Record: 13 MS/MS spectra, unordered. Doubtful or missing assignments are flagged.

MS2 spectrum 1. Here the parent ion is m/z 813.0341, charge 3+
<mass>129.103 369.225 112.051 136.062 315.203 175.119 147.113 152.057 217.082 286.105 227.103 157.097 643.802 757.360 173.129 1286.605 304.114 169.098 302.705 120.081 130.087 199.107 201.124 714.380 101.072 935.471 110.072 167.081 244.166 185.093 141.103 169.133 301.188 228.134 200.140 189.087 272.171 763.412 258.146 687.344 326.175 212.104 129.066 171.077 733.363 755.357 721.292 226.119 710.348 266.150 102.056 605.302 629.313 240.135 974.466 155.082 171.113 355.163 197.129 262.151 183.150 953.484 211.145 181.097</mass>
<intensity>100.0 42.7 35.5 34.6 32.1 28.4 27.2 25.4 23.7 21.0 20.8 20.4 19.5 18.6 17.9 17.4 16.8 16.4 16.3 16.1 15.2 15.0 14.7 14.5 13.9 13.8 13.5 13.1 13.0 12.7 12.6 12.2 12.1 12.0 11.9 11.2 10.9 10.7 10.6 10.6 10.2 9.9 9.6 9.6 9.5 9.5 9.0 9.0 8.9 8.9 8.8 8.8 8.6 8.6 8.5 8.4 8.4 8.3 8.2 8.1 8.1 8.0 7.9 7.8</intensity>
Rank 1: VGSSEEGS[Phospho]PLKPSGAATDDRDGPK
How sure: weak
Not ruled out: VGS[Phospho]SEEGSPLKPSGAATDDRDGPK (very weak); VGSS[Phospho]EEGSPLKPSGAATDDRDGPK (very weak)
Assignments, taking the likeliest candidate: 129.103 -> a2 | 147.113 -> y1 | 286.105 -> int(SSE-H2O) | 157.097 -> b2 | 643.802 -> y13++ | 1286.605 -> y13 | 304.114 -> int(SSE) | 130.087 -> y1-NH3 | 244.166 -> y2 | 301.188 -> y3 | 687.344 -> y6 | 226.119 -> b3-H2O | 102.056 -> E immonium | 974.466 -> y9

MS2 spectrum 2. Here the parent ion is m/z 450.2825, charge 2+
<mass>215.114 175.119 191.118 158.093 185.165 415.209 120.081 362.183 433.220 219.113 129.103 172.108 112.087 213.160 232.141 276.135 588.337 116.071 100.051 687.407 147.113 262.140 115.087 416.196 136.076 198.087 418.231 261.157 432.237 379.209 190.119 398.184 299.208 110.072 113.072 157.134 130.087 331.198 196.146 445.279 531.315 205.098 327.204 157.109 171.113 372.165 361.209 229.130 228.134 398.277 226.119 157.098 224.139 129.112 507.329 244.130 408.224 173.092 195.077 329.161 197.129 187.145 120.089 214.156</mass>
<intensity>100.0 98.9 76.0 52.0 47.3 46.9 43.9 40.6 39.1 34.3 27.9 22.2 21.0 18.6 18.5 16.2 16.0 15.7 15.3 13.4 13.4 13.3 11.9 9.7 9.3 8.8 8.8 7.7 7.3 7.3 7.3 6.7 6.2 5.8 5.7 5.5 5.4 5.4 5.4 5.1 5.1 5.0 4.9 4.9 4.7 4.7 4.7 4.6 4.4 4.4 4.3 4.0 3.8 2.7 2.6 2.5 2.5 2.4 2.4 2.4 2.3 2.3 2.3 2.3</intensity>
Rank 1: VLVGLGVDK
How sure: strong
Not ruled out: nothing close
Error: +1.9 ppm
Assignments: 185.165 -> a2 | 129.103 -> y1-H2O | 213.160 -> b2 | 588.337 -> y6 | 687.407 -> y7 | 147.113 -> y1 | 262.140 -> y2 | 418.231 -> y4 | 130.087 -> y1-NH3 | 531.315 -> y5 | 361.209 -> y3 | 244.130 -> y2-H2O

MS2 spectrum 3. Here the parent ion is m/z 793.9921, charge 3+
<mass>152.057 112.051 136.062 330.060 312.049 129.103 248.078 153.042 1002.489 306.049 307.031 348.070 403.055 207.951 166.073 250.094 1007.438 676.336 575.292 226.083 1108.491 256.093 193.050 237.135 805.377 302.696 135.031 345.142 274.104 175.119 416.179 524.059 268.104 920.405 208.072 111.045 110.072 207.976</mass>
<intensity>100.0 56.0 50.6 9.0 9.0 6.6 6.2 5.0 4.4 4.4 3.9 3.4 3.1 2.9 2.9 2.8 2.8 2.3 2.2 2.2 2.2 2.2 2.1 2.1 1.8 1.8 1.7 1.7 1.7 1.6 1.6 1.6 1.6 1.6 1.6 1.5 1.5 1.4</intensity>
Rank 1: KGDS[Phospho]DVEM[Oxidation]KDATSDETAQNSR
How sure: moderate
Not ruled out: KGDSDVEM[Oxidation]KDAT[Phospho]SDETAQNSR (very weak)
Assignments, taking the likeliest candidate: 1007.438 -> y9 | 676.336 -> y6 | 575.292 -> y5 | 1108.491 -> y10 | 805.377 -> y7 | 175.119 -> y1 | 920.405 -> y8

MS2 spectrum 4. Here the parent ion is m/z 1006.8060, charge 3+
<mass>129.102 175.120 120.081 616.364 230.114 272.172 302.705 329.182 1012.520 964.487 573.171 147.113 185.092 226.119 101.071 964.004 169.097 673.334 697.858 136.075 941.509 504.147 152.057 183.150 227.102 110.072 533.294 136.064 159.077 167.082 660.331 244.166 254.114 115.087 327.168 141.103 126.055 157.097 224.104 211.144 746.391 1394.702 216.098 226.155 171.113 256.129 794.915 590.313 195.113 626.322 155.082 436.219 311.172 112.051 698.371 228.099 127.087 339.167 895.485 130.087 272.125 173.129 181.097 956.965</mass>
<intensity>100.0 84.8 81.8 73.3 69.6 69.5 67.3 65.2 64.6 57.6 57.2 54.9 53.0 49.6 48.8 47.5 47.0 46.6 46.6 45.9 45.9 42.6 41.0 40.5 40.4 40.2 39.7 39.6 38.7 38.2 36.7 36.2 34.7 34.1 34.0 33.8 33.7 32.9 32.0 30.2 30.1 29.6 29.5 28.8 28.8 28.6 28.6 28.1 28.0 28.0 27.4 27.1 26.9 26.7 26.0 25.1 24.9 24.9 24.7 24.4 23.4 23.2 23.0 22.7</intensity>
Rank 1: [Gln->pyro-Glu]-QGT[Phospho]PGSVTGFPPPSGPPPPGMAPLAPTEGTR
How sure: moderate
Not ruled out: [Gln->pyro-Glu]-QGTPGS[Phospho]VTGFPPPSGPPPPGMAPLAPTEGTR (very weak)
Assignments, taking the likeliest candidate: 175.120 -> y1 | 120.081 -> F immonium | 1012.520 -> y21++ | 573.171 -> b6-H2O | 101.071 -> Q immonium | 964.004 -> y20++ | 697.858 -> y14++ | 941.509 -> y9 | 504.147 -> b5 | 660.331 -> y6 | 746.391 -> y15++ | 1394.702 -> y14 | 794.915 -> y16++ | 436.219 -> int(PPPSG) | 339.167 -> int(PPSG)

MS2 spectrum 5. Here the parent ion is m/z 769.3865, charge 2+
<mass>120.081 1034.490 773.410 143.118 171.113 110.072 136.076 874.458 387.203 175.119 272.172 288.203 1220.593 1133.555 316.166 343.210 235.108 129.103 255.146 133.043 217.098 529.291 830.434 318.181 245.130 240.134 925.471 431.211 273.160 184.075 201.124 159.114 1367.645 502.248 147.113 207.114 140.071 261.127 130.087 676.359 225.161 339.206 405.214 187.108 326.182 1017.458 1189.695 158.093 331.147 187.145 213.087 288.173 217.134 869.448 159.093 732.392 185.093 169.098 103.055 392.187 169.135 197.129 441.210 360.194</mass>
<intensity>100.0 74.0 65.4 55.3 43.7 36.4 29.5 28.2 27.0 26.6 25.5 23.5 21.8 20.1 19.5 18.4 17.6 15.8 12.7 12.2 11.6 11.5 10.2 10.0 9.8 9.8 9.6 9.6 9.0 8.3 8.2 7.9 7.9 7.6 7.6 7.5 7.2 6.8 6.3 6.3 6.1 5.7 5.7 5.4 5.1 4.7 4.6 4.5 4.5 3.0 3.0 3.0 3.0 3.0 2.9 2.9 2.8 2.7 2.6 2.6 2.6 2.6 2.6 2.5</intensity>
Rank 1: AVFSVC[Carbamidomethyl]TPFWAPR
How sure: very strong
Not ruled out: nothing close
Error: +2.4 ppm
Assignments: 120.081 -> F immonium | 1034.490 -> y8 | 773.410 -> y6 | 143.118 -> a2 | 171.113 -> b2 | 874.458 -> y7 | 387.203 -> y6++ | 175.119 -> y1 | 272.172 -> y2 | 1220.593 -> y10 | 1133.555 -> y9 | 343.210 -> y3 | 235.108 -> int(FS) | 255.146 -> y2-NH3 | 133.043 -> C(cam) immonium | 217.098 -> int(FS-H2O) | 529.291 -> y4 | 318.181 -> b3 | 245.130 -> int(PF) | 431.211 -> int(PFW) | 159.114 -> int(SV-CO) | 1367.645 -> y11 | 502.248 -> int(PFWA) | 207.114 -> int(FS-CO) | 676.359 -> y5 | 405.214 -> b4 | 187.108 -> int(SV) | 326.182 -> y3-NH3 | 1017.458 -> y8-NH3 | 158.093 -> y1-NH3 | 217.134 -> int(PF-CO) | 159.093 -> W immonium | 169.098 -> int(AP)

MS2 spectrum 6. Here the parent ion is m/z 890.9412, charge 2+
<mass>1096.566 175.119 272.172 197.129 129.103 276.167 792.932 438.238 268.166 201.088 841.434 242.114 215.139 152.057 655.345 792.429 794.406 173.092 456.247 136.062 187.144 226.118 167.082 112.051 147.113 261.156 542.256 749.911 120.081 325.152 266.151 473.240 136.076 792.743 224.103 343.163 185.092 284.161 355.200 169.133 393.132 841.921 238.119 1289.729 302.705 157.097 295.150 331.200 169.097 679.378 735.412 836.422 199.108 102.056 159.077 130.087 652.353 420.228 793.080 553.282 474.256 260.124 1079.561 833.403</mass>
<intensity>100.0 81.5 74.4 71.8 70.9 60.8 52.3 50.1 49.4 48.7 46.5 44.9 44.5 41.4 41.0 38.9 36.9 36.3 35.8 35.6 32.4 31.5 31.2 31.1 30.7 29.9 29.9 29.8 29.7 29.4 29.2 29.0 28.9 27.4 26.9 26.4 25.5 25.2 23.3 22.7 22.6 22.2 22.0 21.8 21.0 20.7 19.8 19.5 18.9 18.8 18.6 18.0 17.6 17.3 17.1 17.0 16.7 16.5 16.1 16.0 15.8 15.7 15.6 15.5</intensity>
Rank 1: LTASTLPSASVIS[Phospho]PDNK
How sure: very strong
Not ruled out: nothing close
Error: +1.3 ppm
Assignments: 1096.566 -> y11-H3PO4 | 197.129 -> b2-H2O | 129.103 -> y1-H2O | 268.166 -> b3-H2O | 242.114 -> int(TAS-H2O) | 215.139 -> b2 | 655.345 -> y6-H3PO4 | 456.247 -> b5-H2O | 187.144 -> a2 | 147.113 -> y1 | 261.156 -> y2 | 542.256 -> y5-H3PO4 | 473.240 -> y4 | 343.163 -> int(PSAS) | 355.200 -> b4-H2O | 130.087 -> y1-NH3 | 474.256 -> b5 | 260.124 -> int(TAS)

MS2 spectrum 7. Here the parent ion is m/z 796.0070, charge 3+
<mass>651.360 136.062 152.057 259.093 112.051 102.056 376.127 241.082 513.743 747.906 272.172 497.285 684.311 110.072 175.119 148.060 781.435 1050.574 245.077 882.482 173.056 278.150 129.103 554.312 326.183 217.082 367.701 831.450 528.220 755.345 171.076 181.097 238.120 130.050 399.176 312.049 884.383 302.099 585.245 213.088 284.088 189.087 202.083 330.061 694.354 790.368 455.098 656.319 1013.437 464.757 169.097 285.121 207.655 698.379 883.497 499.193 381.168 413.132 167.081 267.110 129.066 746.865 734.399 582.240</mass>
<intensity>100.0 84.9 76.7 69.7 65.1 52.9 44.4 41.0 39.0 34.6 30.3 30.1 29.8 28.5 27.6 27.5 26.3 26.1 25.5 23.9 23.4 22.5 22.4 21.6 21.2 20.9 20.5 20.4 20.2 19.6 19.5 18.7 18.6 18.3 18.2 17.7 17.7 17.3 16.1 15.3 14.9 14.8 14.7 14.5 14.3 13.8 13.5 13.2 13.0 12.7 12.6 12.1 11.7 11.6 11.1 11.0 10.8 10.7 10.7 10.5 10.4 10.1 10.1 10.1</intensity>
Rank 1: TDPDTMHTSSGTEPPT[Phospho]PPNAPR
How sure: strong
Not ruled out: nothing close
Error: +2.0 ppm
Assignments: 651.360 -> y6 | 102.056 -> E immonium | 376.127 -> int(PPT[Phospho]) | 513.743 -> y9++ | 272.172 -> y2 | 110.072 -> H immonium | 175.119 -> y1 | 326.183 -> y6++ | 217.082 -> b2 | 367.701 -> y7-H3PO4++ | 831.450 -> y8-H3PO4 | 189.087 -> a2 | 464.757 -> y9-H3PO4++ | 734.399 -> y7-H3PO4

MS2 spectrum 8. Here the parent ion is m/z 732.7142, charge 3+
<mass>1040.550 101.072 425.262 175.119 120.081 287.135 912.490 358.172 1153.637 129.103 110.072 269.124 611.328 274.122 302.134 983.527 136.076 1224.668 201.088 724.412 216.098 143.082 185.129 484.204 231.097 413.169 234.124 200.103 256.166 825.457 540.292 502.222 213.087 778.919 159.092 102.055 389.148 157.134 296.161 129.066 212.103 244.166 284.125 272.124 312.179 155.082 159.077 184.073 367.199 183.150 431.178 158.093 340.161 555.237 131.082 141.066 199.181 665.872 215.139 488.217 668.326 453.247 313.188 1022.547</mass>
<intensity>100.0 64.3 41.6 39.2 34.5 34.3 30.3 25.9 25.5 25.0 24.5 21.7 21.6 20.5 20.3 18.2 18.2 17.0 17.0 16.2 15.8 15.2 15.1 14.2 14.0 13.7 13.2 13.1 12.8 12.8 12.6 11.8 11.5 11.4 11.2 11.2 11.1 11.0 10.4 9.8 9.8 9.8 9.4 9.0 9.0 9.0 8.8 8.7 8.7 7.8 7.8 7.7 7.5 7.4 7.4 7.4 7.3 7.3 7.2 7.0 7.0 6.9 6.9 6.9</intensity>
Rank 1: ASQALAAETEAIGASTLADLHR
How sure: very strong
Not ruled out: nothing close
Error: +1.2 ppm
Assignments: 1040.550 -> y10 | 101.072 -> Q immonium | 425.262 -> y3 | 175.119 -> y1 | 287.135 -> b3 | 912.490 -> y8 | 358.172 -> b4 | 1153.637 -> y11 | 110.072 -> H immonium | 269.124 -> b3-H2O | 611.328 -> y5 | 302.134 -> int(AET) | 983.527 -> y9 | 1224.668 -> y12 | 201.088 -> int(AE) | 724.412 -> y6 | 216.098 -> int(SQ) | 143.082 -> int(AA) | 185.129 -> int(AL) | 231.097 -> int(ET) | 200.103 -> int(QA) | 256.166 -> int(ALA) | 825.457 -> y7 | 540.292 -> y4 | 213.087 -> int(ET-H2O) | 102.055 -> E immonium | 157.134 -> int(AL-CO) | 129.066 -> int(GA) | 284.125 -> int(AET-H2O) | 272.124 -> int(AAE) | 312.179 -> y2 | 159.077 -> b2 | 431.178 -> int(AETE) | 158.093 -> y1-NH3 | 340.161 -> b4-H2O | 131.082 -> a2 | 141.066 -> b2-H2O | 215.139 -> int(TL) | 453.247 -> b5-H2O | 313.188 -> int(QAL) | 1022.547 -> y10-H2O

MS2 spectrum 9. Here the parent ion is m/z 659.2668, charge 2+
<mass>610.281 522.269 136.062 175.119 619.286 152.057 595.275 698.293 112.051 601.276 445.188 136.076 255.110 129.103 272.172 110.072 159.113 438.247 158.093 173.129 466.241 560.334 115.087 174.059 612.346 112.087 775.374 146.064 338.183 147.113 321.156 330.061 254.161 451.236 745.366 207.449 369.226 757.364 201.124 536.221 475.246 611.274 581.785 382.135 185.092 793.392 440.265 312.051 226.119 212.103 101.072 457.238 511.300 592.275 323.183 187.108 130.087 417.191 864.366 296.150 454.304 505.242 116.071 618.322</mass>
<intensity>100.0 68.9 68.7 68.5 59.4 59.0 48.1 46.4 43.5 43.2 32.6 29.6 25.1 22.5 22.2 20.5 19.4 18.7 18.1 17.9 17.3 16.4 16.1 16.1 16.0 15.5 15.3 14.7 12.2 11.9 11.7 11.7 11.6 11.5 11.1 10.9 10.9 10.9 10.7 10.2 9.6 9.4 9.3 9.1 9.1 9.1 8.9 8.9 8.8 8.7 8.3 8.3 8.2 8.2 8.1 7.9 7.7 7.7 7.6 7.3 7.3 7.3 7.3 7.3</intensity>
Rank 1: [Acetyl]-MDRPSS[Phospho]PSYR
How sure: moderate
Not ruled out: [Acetyl]-MDRPS[Phospho]SPSYR (very weak)
Assignments, taking the likeliest candidate: 610.281 -> precursor-H3PO4++ | 522.269 -> y4 | 175.119 -> y1 | 698.293 -> b6-H3PO4 | 445.188 -> b3 | 136.076 -> Y immonium | 158.093 -> y1-NH3 | 466.241 -> y8-H3PO4++ | 174.059 -> b1 | 112.087 -> R-NH3 immonium | 775.374 -> y7-H3PO4 | 146.064 -> a1 | 338.183 -> y2 | 321.156 -> y2-NH3 | 417.191 -> a3 | 296.150 -> y5-H3PO4++ | 505.242 -> y4-NH3

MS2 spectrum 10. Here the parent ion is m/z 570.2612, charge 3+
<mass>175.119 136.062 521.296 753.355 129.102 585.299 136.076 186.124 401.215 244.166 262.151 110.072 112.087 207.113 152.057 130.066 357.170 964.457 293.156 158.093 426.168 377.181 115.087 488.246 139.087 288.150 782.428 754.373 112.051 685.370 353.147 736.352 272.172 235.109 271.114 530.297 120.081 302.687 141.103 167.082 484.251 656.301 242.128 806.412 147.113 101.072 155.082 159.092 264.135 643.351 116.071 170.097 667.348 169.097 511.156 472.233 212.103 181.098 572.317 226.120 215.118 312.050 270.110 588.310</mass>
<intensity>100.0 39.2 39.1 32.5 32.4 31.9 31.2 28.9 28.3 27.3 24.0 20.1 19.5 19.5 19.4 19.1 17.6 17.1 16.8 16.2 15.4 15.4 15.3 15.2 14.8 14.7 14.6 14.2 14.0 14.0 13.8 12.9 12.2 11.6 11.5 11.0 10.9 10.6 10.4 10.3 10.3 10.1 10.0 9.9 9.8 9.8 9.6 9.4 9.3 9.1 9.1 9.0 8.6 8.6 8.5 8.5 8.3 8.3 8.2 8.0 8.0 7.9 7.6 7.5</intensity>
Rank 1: NVM[Oxidation]IRS[Phospho]PTEPPESR
How sure: moderate
Not ruled out: NVM[Oxidation]IRSPT[Phospho]EPPESR (very weak)
Assignments, taking the likeliest candidate: 175.119 -> y1 | 585.299 -> y5 | 186.124 -> a2 | 262.151 -> y2 | 112.087 -> R-NH3 immonium | 293.156 -> y5++ | 158.093 -> y1-NH3 | 488.246 -> y4

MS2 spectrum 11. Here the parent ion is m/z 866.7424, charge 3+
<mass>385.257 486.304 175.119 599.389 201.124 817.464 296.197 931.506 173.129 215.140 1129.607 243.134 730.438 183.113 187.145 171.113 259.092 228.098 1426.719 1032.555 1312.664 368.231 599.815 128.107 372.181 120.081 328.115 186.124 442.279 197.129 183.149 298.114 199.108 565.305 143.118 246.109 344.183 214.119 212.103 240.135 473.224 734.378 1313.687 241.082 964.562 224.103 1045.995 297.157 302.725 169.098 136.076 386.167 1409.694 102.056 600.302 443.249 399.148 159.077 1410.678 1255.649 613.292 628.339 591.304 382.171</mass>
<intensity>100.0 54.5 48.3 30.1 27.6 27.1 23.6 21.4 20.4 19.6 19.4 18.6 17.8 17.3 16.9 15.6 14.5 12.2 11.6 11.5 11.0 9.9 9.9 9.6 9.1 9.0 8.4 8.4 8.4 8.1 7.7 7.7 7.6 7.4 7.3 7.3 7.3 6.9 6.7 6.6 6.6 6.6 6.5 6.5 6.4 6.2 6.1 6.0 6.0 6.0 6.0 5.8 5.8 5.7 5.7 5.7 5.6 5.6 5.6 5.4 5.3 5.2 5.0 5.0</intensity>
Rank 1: VTIEESASSAVNGGS[Phospho]PTNSMLTPIR
How sure: very strong
Not ruled out: nothing close
Error: +0.4 ppm
Assignments: 385.257 -> y3 | 486.304 -> y4 | 175.119 -> y1 | 599.389 -> y5 | 201.124 -> b2 | 817.464 -> y7 | 296.197 -> b3-H2O | 931.506 -> y8 | 173.129 -> a2 | 215.140 -> int(TI) | 1129.607 -> y10 | 243.134 -> int(IE) | 730.438 -> y6 | 183.113 -> b2-H2O | 187.145 -> int(TI-CO) | 171.113 -> int(AV) | 259.092 -> int(EE) | 228.098 -> int(SAS-H2O) | 1426.719 -> y14-H3PO4 | 1032.555 -> y9 | 1312.664 -> y13-H3PO4 | 368.231 -> y3-NH3 | 599.815 -> y11-H3PO4++ | 186.124 -> int(VN-CO) | 197.129 -> int(TI-H2O) | 199.108 -> int(PT) | 565.305 -> y10++ | 143.118 -> int(AV-CO) | 246.109 -> int(SAS) | 344.183 -> int(TIE) | 214.119 -> int(VN) | 473.224 -> int(TIEE) | 241.082 -> int(EE-H2O) | 102.056 -> E immonium | 443.249 -> b4 | 159.077 -> int(SA) | 1255.649 -> y12-H3PO4

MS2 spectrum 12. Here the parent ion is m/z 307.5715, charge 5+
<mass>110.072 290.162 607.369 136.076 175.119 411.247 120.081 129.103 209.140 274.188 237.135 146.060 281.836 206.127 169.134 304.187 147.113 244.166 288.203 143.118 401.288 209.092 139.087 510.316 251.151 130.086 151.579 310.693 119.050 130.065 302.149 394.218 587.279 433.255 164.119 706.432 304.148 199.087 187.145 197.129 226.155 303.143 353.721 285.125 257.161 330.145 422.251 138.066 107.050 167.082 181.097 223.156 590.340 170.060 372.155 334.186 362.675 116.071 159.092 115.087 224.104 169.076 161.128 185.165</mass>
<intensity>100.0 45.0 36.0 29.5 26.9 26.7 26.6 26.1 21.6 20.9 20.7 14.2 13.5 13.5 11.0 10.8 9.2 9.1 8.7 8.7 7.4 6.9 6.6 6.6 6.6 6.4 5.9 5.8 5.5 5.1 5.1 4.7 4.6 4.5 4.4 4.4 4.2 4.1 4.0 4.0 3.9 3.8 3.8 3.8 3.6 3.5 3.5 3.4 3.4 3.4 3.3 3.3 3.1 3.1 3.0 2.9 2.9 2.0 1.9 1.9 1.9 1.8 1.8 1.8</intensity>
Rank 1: NKYDGIHVPVHVR
How sure: very strong
Not ruled out: nothing close
Error: -0.1 ppm
Assignments: 110.072 -> H immonium | 607.369 -> y5 | 136.076 -> Y immonium | 175.119 -> y1 | 411.247 -> y3 | 209.140 -> int(HV-CO) | 274.188 -> y2 | 237.135 -> int(HV) | 281.836 -> y7+++ | 206.127 -> y3++ | 169.134 -> int(VP-CO) | 304.187 -> y5++ | 510.316 -> y4 | 251.151 -> int(IH) | 394.218 -> y3-NH3 | 433.255 -> int(HVPV) | 706.432 -> y6 | 197.129 -> int(VP) | 353.721 -> y6++ | 257.161 -> y2-NH3 | 422.251 -> y7++ | 223.156 -> int(IH-CO) | 590.340 -> y5-NH3 | 334.186 -> int(HVP)

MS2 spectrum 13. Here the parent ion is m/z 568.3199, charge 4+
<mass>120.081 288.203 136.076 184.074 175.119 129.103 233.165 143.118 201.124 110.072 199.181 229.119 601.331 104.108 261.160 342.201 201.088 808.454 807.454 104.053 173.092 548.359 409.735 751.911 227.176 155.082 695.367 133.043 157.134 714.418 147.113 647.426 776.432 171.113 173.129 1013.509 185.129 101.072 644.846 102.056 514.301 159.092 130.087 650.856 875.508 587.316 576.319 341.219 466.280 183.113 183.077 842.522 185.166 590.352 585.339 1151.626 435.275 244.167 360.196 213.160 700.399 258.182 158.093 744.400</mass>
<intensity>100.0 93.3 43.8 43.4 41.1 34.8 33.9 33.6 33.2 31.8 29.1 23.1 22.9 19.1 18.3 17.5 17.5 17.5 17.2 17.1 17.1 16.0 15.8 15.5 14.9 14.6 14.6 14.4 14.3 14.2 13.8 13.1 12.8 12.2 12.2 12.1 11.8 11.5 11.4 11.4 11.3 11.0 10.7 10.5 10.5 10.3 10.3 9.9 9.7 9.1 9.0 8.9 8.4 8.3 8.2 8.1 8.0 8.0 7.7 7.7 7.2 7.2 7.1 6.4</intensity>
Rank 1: EALLDLLLTHGHDKISPEIR
How sure: very strong
Not ruled out: nothing close
Error: +3.3 ppm
Assignments: 288.203 -> y2 | 175.119 -> y1 | 110.072 -> H immonium | 601.331 -> y5 | 201.088 -> b2 | 808.454 -> y14++ | 173.092 -> a2 | 751.911 -> y13++ | 695.367 -> y12++ | 714.418 -> y6 | 644.846 -> y11++ | 102.056 -> a1 | 514.301 -> y4 | 576.319 -> y10++ | 183.077 -> b2-H2O | 842.522 -> y7 | 1151.626 -> y10 | 158.093 -> y1-NH3

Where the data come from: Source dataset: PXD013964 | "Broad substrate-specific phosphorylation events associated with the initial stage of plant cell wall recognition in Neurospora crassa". Taxonomy: Neurospora crassa. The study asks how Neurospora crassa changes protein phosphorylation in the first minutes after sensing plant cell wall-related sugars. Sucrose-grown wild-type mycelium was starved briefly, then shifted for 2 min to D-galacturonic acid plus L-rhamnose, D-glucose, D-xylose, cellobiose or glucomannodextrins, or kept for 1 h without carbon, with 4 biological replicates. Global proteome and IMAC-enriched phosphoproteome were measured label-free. The protease here was trypsin. Mass spectrometer used: Q Exactive.